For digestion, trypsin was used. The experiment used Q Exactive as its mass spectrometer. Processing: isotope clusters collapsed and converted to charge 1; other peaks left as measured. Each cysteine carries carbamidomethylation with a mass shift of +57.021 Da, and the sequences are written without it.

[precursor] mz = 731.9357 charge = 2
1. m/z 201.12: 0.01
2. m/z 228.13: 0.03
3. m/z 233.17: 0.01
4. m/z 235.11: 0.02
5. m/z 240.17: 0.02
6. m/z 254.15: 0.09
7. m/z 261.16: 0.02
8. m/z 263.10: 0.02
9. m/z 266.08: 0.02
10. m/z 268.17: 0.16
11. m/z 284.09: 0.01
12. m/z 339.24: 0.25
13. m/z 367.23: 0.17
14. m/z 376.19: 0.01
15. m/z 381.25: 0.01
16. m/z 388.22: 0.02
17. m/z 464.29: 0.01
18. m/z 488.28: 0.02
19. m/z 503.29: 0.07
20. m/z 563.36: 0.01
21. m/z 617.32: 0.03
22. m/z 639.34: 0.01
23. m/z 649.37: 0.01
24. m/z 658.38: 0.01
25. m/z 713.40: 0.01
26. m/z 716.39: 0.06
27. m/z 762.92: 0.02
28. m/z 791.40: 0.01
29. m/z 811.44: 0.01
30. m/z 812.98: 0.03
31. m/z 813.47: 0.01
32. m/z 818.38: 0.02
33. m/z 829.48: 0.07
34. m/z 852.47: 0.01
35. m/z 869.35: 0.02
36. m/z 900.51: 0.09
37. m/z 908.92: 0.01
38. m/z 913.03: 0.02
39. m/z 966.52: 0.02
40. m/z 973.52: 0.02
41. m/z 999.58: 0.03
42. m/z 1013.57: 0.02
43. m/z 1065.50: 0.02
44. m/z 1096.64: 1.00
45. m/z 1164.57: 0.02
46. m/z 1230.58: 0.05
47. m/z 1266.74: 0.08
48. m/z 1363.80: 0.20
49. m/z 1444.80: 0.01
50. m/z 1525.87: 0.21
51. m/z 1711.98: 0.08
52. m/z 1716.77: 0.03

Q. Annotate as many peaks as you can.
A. y4 488.28 | y5 +E 617.32 | y6 +V 716.39 | y7 +I 829.48 | y8 +A 900.51 | y9 +V 999.58 | y10 +P 1096.64 | y12 +GL 1266.74 | y13 +P 1363.80 | b3 +VPG 254.15 | b4 +L 367.23 | b5 +P 464.29 | b6 +V 563.36 | a4 339.24 | PGL internal 268.17 | LPVA internal 381.25

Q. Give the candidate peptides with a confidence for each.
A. VPGLPVAIVEEAIR
Est. probability: 99%

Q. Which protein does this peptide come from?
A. polyribonucleotide nucleotidyltransferase (NEMVEDRAFT_v1g30443, A7RP27), residues 514 to 527.

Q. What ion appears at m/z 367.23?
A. Peak at m/z 367.23, assigned b4: the first 4 residues (VPGL), charge 1+.

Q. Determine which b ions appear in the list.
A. b3, b4, b5 and b6.

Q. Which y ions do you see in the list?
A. y4, y5, y6, y7, y8, y9, y10, y12 and y13.